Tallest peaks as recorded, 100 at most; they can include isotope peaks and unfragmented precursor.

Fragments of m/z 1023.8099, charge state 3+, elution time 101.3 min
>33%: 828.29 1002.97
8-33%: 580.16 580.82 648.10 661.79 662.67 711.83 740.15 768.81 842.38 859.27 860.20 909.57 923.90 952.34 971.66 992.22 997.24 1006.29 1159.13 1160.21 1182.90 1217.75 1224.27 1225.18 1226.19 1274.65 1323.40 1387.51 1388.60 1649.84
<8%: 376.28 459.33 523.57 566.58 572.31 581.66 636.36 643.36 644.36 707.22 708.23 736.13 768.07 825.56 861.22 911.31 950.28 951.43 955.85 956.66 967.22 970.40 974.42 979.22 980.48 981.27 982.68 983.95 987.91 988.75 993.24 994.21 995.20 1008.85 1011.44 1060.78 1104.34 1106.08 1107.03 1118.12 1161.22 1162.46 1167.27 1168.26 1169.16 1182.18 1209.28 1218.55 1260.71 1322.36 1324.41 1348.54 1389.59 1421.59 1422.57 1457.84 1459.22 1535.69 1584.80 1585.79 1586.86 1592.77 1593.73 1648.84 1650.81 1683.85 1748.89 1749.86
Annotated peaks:
- 376.28: y(1)
- 580.16: b(7)(2+)
- 636.36: y(3)
- 643.36: b(3)
- 644.36: b(3) isotope
- 661.79: b(8)(2+)
- 711.83: b(9)(2+)
- 740.15: b(10)(2+)
- 768.81: b(11)(2+)
- 842.38: b(12)(2+) or b(5)-17
- 859.27: b(5)
- 860.20: b(5) isotope
- 923.90: b(13)(2+)
- 952.34: b(14)(2+)
- 971.66: b(15)-18(2+)
- 980.48: b(15)(2+)
- 1106.08: y(17)(2+)
- 1182.18: b(18)(2+)
- 1217.75: b(19)(2+)
- 1387.51: y(10)
- 1421.59: b(9)
- 1535.69: b(11)
- 1648.84: y(13)
Likeliest peptide: [TMT6plex]-YYSSEYHYVGGFYGGC[Carbamidomethyl]NEALM[Oxidation]K[TMT6plex], almost certain
Mods: a TMT 6/10/11-plex tag on the N-terminus, carbamidomethylation on C16, oxidation on M21 and a TMT 6/10/11-plex tag on K22
Theoretical neutral mass: 3068.4090 Da
From protein: Dipeptidyl peptidase 1 (CTSC, P53634)
Residues the ladder does not order: Y1-S3, S4-E5, Y6-H7, C16-E18, L20-M21

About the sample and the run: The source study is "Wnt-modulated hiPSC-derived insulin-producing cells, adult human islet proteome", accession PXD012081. Species sampled: Homo sapiens. The sample: run type: fraction series; material: hiPSC-derived pancreatic endocrine cells and adult pancreatic islets (mixed in TMT pool); extract: basic pH reversed-phase peptide fraction. Proteins were cut into peptides with trypsin. Instrument: Orbitrap Fusion; fragmentation: CID. Low-resolution MS/MS; allow 0.5 m/z on fragment masses.